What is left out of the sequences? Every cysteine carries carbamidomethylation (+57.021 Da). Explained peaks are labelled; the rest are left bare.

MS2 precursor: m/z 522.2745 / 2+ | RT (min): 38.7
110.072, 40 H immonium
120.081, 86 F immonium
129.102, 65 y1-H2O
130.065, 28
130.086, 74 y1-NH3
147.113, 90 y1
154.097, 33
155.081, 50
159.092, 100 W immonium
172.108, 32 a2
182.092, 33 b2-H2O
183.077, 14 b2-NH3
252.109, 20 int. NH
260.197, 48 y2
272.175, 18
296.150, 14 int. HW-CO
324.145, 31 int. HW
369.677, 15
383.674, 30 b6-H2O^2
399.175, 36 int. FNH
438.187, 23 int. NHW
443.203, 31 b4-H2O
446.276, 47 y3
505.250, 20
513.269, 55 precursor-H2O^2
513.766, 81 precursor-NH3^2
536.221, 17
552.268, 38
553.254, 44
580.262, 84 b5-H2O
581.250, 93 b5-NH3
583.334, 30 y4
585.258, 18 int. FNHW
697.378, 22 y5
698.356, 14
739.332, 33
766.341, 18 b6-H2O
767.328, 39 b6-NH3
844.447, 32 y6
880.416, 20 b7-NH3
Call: QAFNHWLK
Reliability: 0.99
Other candidates: none found
Calculated mass: 1042.5348 Da | Error: -0.4 ppm | Matched intensity: 81% | Backbone bonds with an ion: 6 of 7 | From protein: Geranylgeranyl pyrophosphate synthase (GGPS1, O95749) | Protein positions: 33-40 | Organism: Homo sapiens | Observed mass: 1042.534 Da | Order taken from the database: Q1-A2

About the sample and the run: This one is from Homo sapiens. MS2 fragmentation method: HCD.